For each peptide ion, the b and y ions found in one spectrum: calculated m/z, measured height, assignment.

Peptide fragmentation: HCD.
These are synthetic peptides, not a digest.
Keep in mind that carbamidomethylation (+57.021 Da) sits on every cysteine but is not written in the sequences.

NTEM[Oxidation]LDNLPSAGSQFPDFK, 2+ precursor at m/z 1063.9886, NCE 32
(147.1128, 2) = y1,
(216.0979, 13) = b2,
(294.1812, 24) = y2,
(345.1405, 8) = b3,
(409.2082, 3) = y3,
(492.1759, 12) = b4,
(506.2609, 53) = y4,
(605.2599, 2) = b5,
(653.3293, 16) = y5,
(720.2869, 8) = b6,
(781.3879, 3) = y6,
(834.3298, 6) = b7,
(868.4199, 4) = y7,
(925.4414, 18) = y8,
(947.4139, 12) = b8,
(996.4785, 7) = y9,
(1083.5105, 7) = y10,
(1180.5634, 100) = y11,
(1293.6473, 11) = y12,
(1407.6903, 6) = y13,
(1522.7173, 6) = y14

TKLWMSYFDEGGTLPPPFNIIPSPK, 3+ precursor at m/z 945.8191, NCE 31
(147.1128, 2) = y1,
(230.1499, 7) = b2,
(244.1656, 20) = y2,
(343.2340, 2) = b3,
(428.2504, 16) = y4,
(506.7949, 9) = y9^2,
(529.3133, 5) = b4,
(541.3344, 6) = y5,
(555.3213, 39) = y10^2,
(603.8477, 100) = y11^2,
(660.3538, 8) = b5,
(747.3858, 3) = b6,
(768.4614, 3) = y7,
(910.4492, 4) = b7,
(1012.5826, 17) = y9,
(1057.5176, 5) = b8,
(1109.6354, 29) = y10,
(1172.5444, 5) = b9,
(1206.6881, 89) = y11,
(1301.5870, 3) = b10,
(1516.6777, 6) = b13,
(1629.7617, 7) = b14

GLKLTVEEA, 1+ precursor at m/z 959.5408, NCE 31
(299.2078, 17) = b3,
(412.2918, 100) = b4,
(513.3395, 66) = b5,
(612.4079, 53) = b6,
(741.4505, 28) = b7,
(789.4352, 21) = y7,
(870.4931, 17) = b8

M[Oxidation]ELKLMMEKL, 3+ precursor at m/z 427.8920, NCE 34
(132.1019, 85) = y1,
(260.1969, 100) = y2,
(277.0853, 27) = b2,
(389.2395, 41) = y3,
(390.1693, 20) = b3,
(446.7534, 10) = y7^2,
(520.2800, 62) = y4,
(631.3484, 9) = b5,
(651.3204, 40) = y5,
(762.3889, 10) = b6,
(764.4045, 15) = y6,
(892.4995, 8) = y7

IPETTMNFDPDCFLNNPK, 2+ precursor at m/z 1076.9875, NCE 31
(147.1128, 6) = y1,
(211.1441, 17) = b2,
(244.1656, 46) = y2,
(340.1867, 15) = b3,
(358.2085, 22) = y3,
(441.2344, 12) = b4,
(472.2514, 26) = y4,
(585.3355, 15) = y5,
(673.3225, 9) = b6,
(732.4039, 7) = y6,
(787.3655, 7) = b7,
(892.4346, 20) = y7,
(934.4339, 6) = b8,
(1007.4615, 2) = y8,
(1020.4455, 10) = y17^2,
(1049.4608, 24) = b9,
(1104.5143, 100) = y9,
(1219.5413, 30) = y10,
(1366.6096, 16) = y11,
(1480.6526, 13) = y12,
(1611.6930, 8) = y13

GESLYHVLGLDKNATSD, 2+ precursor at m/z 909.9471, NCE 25
(635.2995, 34) = y6,
(687.3097, 41) = b6,
(713.8699, 44) = b13^2,
(749.3884, 71) = b14^2,
(750.3264, 52) = y7,
(786.3781, 79) = b7,
(799.9123, 100) = b15^2,
(816.9150, 69) = y15^2,
(843.4283, 84) = b16^2,
(899.4622, 92) = b8,
(920.4319, 58) = y9,
(1033.5160, 88) = y10,
(1069.5676, 54) = b10,
(1132.5845, 33) = y11,
(1184.5946, 34) = b11,
(1269.6433, 42) = y12